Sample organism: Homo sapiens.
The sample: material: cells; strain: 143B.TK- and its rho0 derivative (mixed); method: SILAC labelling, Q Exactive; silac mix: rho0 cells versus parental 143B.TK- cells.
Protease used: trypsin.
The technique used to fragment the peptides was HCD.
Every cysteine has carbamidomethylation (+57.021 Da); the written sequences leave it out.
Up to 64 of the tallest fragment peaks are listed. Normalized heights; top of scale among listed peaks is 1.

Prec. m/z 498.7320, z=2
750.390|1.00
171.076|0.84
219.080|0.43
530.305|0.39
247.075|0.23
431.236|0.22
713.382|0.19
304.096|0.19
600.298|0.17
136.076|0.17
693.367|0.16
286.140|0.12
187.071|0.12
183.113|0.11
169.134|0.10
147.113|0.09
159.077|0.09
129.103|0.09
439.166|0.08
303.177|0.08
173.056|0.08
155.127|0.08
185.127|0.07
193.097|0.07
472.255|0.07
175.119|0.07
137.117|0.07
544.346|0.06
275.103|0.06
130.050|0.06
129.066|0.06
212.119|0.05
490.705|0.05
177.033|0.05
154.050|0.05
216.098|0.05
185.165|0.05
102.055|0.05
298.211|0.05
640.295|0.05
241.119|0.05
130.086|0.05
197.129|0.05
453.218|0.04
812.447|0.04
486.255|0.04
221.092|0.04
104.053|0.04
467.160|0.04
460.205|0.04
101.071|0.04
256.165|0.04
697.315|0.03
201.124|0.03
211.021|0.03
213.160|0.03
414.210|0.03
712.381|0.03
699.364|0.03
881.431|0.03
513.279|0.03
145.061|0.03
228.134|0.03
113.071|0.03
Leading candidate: N(deam)MGYVQQR - very high, 99%
Modifications: deamidation on N1 | Molecular formula: C41H65N13O14S | Precursor error: -0.0 ppm | Matched intensity: 49% | From protein: Mitotic checkpoint protein BUB3 (BUB3, O43684) | Location: 166-173 | Neutral mass: 995.449 Da
Peak identities: {"immonium Q": 101.07, "immonium M": 104.05, "immonium Y": 136.08, "y1+": 175.12, "internal-GY-CO": 193.10, "a2+": 219.08, "internal-GY": 221.09, "internal-VQ": 228.13, "b2+": 247.08, "y2+": 303.18, "b3+": 304.10, "y3-NH3+": 414.21, "y3+": 431.24, "a4+": 439.17, "b4+": 467.16, "y4-NH3+": 513.28, "y4+": 530.31, "y5+": 693.37, "y6+": 750.39, "y7+": 881.43}